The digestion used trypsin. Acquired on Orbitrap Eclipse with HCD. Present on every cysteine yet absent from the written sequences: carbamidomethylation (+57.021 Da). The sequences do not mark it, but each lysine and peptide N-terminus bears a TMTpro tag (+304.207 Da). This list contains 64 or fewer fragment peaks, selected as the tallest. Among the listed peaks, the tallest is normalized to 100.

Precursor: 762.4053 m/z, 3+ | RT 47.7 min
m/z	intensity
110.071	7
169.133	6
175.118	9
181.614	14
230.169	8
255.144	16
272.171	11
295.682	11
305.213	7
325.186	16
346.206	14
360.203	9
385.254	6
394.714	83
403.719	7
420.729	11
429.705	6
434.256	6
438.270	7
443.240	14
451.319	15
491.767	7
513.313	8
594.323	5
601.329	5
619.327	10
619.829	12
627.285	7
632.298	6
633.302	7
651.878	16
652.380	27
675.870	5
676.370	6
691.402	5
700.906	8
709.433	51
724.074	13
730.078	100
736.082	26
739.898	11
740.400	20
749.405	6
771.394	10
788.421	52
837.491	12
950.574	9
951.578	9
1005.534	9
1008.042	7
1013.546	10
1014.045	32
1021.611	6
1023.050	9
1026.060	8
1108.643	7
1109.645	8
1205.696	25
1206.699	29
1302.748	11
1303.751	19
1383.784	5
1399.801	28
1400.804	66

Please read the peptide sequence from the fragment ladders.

The precursor is at m/z 762.4053, its charge is 3+, and its neutral mass is 2284.194 Da.

y series, C-terminal end first, starting from the mass of water plus a proton (19.018):
y1 175.118: +156.100 = R
y2 272.171: +97.053 = P
y3 385.254: +113.083 = L/I
y4 513.313: +128.059 = Q
y6 709.433: +196.120 = possibly P + V (order not shown)
y7 837.491: +128.058 = Q
y8 950.574: +113.083 = L/I
y9 1021.611: +71.037 = A
y10 1108.643: +87.032 = S
y11 1205.696: +97.053 = P
y12 1302.748: +97.052 = P
y13 1399.801: +97.053 = P
Interval from the last y ion to the full peptide (MH+): 885.40 = a gap, not read here

These steps get as far as <885.40>PPPSALQ<196.120>QLPR, leaving the gaps open. I and L are not distinguished.

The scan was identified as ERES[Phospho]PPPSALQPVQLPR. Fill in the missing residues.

Gap 885.40 -> [TMTpro]-ERES[Phospho] (885.392)
Gap 196.120 -> PV (196.121)
The peptide's calculated mass is 2284.190 Da.

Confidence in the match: 0.99
Peak labels:
m/z 175.118: y1+
m/z 255.144: y2-NH3+
m/z 272.171: y2+
m/z 295.682: b2++
m/z 305.213: tag ion
m/z 325.186: int QPV
m/z 360.203: b3++
m/z 385.254: y3+
m/z 394.714: b4-H3PO4++
m/z 434.256: b1+
m/z 438.270: int LQPV
m/z 443.240: b5-H3PO4++
m/z 491.767: b6-H3PO4++
m/z 513.313: y4+
m/z 594.323: int PPSALQ
m/z 619.327: b9-H3PO4++
m/z 619.829: b9-H3PO4++ isotope
m/z 651.878: y12++
m/z 675.870: b10-H3PO4++
m/z 676.370: b10-H3PO4++ isotope
m/z 691.402: a3+
m/z 709.433: y6+
m/z 739.898: b11-H3PO4++
m/z 788.421: b4-H3PO4+
m/z 837.491: y7+
m/z 950.574: y8+
m/z 951.578: y8+ isotope
m/z 1021.611: y9+
m/z 1108.643: y10+
m/z 1109.645: y10+ isotope
m/z 1205.696: y11+
m/z 1206.699: y11+ isotope
m/z 1302.748: y12+
m/z 1399.801: y13+